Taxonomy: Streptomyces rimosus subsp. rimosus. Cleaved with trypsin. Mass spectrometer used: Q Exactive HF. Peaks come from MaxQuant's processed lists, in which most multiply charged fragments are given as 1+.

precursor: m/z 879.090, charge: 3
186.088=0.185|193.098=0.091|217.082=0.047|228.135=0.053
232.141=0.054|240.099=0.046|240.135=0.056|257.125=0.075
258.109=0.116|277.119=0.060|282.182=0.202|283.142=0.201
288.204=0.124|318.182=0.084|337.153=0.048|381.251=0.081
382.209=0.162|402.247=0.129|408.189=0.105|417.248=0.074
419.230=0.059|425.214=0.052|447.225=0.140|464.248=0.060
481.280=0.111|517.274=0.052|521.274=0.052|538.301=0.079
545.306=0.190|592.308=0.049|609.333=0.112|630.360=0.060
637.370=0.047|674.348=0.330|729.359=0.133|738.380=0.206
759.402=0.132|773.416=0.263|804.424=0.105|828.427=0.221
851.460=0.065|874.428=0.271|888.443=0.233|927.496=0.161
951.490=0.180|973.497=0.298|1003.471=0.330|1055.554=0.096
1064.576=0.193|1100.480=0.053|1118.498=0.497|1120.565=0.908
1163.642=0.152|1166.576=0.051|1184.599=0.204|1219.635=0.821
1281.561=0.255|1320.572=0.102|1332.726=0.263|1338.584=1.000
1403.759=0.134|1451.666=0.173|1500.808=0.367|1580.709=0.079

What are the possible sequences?
1. LGFEPGQVVQEIGYDDDVEQELR (high)

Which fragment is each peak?
internal GQ at 186.09, internal QV at 228.14, internal QE-H2O at 240.10, internal QE at 258.11, internal FE at 277.12, internal PGQ at 283.14, y2+ at 288.20, b3+ at 318.18, internal PGQV at 382.21, y3+ at 417.25, a4+ at 419.23, b4+ at 447.23, internal PGQVV at 481.28, y4+ at 545.31, internal PGQVVQ at 609.33, y5+ at 674.35, b7+ at 729.36, y6+ at 773.42, b8+ at 828.43, y7+ at 888.44, b9+ at 927.50, y8+ at 1003.47, b10+ at 1055.55, y9-H2O+ at 1100.48, y9+ at 1118.50, b11+ at 1184.60, y10+ at 1281.56, y11-H2O+ at 1320.57, y11+ at 1338.58, y12+ at 1451.67, y13+ at 1580.71

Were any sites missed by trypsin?
Count: 0.